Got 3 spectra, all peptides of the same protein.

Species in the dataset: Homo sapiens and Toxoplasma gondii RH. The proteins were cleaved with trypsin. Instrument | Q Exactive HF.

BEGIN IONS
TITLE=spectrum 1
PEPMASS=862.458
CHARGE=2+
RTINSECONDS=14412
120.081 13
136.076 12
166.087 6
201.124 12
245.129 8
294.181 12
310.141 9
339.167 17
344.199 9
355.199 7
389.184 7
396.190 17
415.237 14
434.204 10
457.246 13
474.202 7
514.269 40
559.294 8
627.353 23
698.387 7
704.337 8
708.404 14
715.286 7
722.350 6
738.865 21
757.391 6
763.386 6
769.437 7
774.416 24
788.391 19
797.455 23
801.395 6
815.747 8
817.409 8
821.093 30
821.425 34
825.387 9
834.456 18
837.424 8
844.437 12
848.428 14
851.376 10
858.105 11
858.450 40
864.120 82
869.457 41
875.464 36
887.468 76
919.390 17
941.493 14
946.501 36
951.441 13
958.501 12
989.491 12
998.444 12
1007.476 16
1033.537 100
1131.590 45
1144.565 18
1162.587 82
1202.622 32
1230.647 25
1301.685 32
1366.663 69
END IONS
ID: VGYNPEKVPFVAISGF
Confidence: firm, 99%
Identified fragments: {"b8": 887.468, "b10": 1131.590, "b8-18": 869.457, "b12": 1301.685, "b11": 1230.647, "b7": 788.391, "PFVA internal": 415.237, "imm. F": 120.081, "imm. Y": 136.076, "b4": 434.204, "VPF internal": 344.199, "y3": 310.141, "PEKVPF internal": 698.387, "PEK internal": 355.199, "y1": 166.087}

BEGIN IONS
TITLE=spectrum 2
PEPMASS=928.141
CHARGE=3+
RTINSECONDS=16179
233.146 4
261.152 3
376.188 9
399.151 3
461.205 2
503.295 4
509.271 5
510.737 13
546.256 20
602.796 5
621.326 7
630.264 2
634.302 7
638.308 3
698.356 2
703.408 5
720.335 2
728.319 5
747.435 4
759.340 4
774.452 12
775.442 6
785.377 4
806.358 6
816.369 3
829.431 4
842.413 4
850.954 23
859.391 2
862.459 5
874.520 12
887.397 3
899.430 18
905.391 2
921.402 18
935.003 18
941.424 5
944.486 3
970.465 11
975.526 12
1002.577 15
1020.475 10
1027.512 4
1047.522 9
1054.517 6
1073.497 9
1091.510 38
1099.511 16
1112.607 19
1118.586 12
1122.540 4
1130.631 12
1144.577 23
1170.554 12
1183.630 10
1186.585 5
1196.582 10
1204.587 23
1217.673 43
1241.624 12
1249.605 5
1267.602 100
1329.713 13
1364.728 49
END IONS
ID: M(ox)ITGTSQADVALLVVPAEAGGFEGAFSK
Confidence: firm, 99%
Identified fragments: {"y13": 1267.602, "b11": 1091.510, "b12": 1204.587, "b9": 921.402, "y9": 899.430, "y11": 1099.511, "y12": 1170.554, "y10": 970.465, "b10": 1020.475, "b11-18": 1073.497, "y13^2+": 634.302, "b8": 806.358, "y5": 509.271, "y13-18": 1249.605, "b12-18": 1186.585, "y7": 785.377, "y8": 842.413, "b11-64": 1027.512, "y6": 638.308}

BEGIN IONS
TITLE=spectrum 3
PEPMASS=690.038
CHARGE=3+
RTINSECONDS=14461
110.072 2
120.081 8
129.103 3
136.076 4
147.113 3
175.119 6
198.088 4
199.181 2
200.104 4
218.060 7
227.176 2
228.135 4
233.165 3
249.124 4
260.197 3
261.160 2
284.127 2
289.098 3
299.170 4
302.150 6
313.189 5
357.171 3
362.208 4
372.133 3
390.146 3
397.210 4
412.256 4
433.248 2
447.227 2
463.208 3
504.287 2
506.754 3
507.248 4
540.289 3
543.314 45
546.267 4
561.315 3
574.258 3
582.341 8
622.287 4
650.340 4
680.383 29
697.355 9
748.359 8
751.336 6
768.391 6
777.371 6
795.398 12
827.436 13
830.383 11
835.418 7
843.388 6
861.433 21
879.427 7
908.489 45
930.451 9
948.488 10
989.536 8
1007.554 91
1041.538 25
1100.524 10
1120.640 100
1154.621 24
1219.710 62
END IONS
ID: GC(cam)ATFLAQVIVLN(deam)HPGEIK
Confidence: firm, 99%
Identified fragments: {"y10": 1120.640, "y9": 1007.554, "y11": 1219.710, "y8": 908.489, "y5": 543.314, "y6": 680.383, "y7": 795.398, "b9-18": 930.451, "y9-18": 989.536, "imm. F": 120.081, "b2": 218.060, "LAQ internal": 313.189, "AQ internal": 200.104, "AQV internal": 299.170, "TFL internal": 362.208, "QV internal": 228.135, "TF internal": 249.124, "LAQV internal": 412.256, "PGEI internal": 397.210, "b4-18": 372.133, "FL-28 internal": 233.165, "y1-18": 129.103, "y2": 260.197, "y1": 147.113, "b4": 390.146, "b3": 289.098, "y9^2+": 504.287, "PGE internal": 284.127, "FL internal": 261.160, "imm. H": 110.072, "ATFL internal": 433.248}

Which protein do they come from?
Elongation factor 1-alpha (BN1205_013060, A0A0F7US18, Toxoplasma gondii).

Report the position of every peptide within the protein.
MITGTSQADVALLVVPAEAGGFEGAFSK (102-129), VGYNPEKVPFVAISGF (179-194), GCATFLAQVIVLNHPGEIK (322-340).

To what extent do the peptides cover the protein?
Covered residues: 63/448 (14%).